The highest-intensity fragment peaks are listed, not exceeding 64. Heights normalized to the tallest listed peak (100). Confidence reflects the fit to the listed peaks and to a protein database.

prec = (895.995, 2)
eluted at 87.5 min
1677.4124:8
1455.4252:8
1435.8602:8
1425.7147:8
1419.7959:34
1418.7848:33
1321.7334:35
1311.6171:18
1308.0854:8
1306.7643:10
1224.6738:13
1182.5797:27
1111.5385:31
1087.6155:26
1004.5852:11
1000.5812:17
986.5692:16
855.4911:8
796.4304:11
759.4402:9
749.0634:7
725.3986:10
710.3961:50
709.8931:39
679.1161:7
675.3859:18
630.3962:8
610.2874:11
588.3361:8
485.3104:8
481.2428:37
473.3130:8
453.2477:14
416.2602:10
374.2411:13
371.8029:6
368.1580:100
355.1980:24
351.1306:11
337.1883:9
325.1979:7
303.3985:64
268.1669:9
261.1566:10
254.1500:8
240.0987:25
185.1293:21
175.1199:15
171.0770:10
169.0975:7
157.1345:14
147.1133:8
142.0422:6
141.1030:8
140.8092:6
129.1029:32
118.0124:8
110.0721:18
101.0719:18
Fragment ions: 175.1199 y1 +R, 630.3962 y5, 759.4402 y6 +E, 986.5692 y8 +QV, 1087.6155 y9 +T, 1224.6738 y10 +H, 1321.7334 y11 +P, 1418.7848 y12 +P, 709.8931 y12(2+), 185.1293 b2 +AL, 485.3104 y4-NH3, 254.1500 b3-H2O, 355.1980 b4-H2O, 157.1345 a2, 101.0719 imm(Q), 110.0721 imm(H), 710.3961 y12(2+) M+1, 1419.7959 y12 M+1
Best candidate: ALSTPPHTQVEQITLR
Posterior probability: 99%
Modifications: none | Molecular formula: C78H131N23O25 | Share of listed intensity explained: 38% | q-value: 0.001 | Peptide ends: one end was not made by the enzyme | Order taken from the database: A1-L2, S3-T4, Q9-V10, Q12-L15

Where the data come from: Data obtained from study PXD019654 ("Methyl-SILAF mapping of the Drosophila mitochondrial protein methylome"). Derived from Drosophila melanogaster. Proteins were proteolysed with trypsin. The fragments were produced by HCD.